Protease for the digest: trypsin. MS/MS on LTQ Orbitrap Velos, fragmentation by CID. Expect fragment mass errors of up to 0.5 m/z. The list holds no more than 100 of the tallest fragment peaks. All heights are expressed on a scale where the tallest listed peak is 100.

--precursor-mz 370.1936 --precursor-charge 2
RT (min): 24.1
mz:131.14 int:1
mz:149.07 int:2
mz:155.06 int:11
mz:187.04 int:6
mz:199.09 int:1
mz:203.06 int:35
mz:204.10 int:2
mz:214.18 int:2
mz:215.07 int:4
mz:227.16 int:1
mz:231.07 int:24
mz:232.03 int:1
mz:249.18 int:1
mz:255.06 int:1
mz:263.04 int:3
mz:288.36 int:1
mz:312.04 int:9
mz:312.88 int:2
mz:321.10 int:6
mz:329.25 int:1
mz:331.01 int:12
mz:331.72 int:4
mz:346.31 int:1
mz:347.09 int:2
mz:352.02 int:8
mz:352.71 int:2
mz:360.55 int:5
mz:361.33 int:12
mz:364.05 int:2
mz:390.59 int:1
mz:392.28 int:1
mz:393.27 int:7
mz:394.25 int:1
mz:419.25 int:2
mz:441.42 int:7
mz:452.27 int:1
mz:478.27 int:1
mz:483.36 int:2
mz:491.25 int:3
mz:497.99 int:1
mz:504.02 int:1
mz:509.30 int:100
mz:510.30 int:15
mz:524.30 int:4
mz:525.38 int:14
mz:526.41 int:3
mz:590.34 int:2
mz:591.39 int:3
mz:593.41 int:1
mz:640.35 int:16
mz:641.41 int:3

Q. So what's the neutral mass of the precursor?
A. Result 738.373 Da; calc: (m/z − 1.00728) × 2.

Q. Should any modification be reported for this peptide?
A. Modifications to report: none.

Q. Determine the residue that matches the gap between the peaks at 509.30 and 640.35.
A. Gap: 131.05 | Match: methionine (M) | Residue mass: 131.04

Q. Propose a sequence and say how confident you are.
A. VMGGTFK (confidence 85%)

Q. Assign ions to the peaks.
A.
y5 509.30
y6 640.35
b2 231.07
y5-18 491.25
a2 203.06
parent-18(2+) 361.33
y5 M+1 510.30
y6 M+1 641.41